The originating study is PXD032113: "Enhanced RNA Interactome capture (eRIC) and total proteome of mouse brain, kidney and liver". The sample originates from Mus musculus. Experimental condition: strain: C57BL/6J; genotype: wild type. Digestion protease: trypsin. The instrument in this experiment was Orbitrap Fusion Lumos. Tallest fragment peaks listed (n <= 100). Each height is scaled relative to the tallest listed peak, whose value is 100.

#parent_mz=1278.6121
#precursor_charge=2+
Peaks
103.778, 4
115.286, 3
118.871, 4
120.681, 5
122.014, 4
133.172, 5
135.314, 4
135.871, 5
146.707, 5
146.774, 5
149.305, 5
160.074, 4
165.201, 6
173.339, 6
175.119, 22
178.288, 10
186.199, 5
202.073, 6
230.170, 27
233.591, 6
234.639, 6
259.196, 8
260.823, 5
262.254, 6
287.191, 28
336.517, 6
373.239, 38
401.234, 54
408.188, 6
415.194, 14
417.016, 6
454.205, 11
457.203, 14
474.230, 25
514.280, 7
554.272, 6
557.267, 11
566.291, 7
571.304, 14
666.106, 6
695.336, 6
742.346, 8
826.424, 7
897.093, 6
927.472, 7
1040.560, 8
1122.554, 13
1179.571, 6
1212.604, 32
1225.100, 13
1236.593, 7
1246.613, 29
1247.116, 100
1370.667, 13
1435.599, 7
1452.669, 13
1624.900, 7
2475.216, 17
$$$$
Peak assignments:
401.234 → b2
373.239 → a2
1212.604 → b11
1246.613 → p-CH4SO++
287.191 → b1
230.170 → whole tag
474.230 → y4
175.119 → y1
571.304 → b4
457.203 → y4-NH3
1452.669 → y15-CH4SO
1370.667 → b13
1122.554 → y11-CH4SO
557.267 → y5-CH4SO
259.196 → a1
1040.560 → b9
742.346 → y7-CH4SO
514.280 → b3
826.424 → b7
927.472 → b8
566.291 → int(PP(ox)GLQG)
1179.571 → y12-CH4SO
554.272 → b4-NH3
Match: (tmt)-GNP(ox)GPTGTIGDTGPP(ox)GLQGM(ox)P(ox)GER (0.25); or (tmt)-GNP(ox)GPTGTIGDTGP(ox)P(ox)GLQGMP(ox)GER (0.15)
Precursor neutral mass: 2555.210 Da